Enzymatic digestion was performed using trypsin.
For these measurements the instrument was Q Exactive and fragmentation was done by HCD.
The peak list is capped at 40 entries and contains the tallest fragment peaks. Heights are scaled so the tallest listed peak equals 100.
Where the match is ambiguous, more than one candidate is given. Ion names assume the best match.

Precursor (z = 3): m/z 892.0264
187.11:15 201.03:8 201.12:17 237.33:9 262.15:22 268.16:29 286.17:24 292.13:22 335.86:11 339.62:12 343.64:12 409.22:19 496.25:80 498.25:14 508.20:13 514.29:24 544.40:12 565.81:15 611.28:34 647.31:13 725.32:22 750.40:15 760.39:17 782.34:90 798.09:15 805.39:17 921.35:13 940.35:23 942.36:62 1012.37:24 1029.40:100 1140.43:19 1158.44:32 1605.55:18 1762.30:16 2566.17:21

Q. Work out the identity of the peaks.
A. 262.15 (y2 +SR), 409.22 (y3 +F), 496.25 (y4 +S), 611.28 (y5 +D), 725.32 (y6 +N), 782.34 (y7 +G), 942.36 (y8 +C[Carbamidomethyl]), 1029.40 (y9 +S), 1158.44 (y10 +E), 1605.55 (y14), 187.11 (b2 +VS), 286.17 (b3 +V), 514.29 (b5 +LD), 1012.37 (y9-NH3), 1140.43 (y10-H2O), 268.16 (b3-H2O), 760.39 (b7-H2O), 292.13 (internal YQ), 508.20 (internal DTYQ)

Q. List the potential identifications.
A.
  VSVLDTYQYDDGC[Carbamidomethyl]ESC[Carbamidomethyl]GNDSFSR (prob. 99%)